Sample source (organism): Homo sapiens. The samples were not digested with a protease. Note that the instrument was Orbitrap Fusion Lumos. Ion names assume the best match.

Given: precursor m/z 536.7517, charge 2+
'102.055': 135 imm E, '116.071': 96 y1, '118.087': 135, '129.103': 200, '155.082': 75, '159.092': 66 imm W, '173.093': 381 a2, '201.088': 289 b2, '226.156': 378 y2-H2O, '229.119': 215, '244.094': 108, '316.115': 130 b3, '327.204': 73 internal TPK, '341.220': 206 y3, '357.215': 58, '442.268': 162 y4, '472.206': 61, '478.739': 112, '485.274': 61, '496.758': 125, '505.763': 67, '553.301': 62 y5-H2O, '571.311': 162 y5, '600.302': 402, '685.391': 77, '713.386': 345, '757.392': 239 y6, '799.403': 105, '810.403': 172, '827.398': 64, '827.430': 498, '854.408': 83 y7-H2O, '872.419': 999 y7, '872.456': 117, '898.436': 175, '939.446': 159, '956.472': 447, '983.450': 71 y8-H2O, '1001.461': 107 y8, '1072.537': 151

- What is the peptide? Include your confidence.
  #1 AEDWETPKP: 99%
Probable second peptide in the scan: KLDQDLNEV (2+), giving y1 = 118.087, b3 = 357.215, b4 = 485.274, b5 = 600.302, b6 = 713.386, b7 = 827.430, b8 = 956.472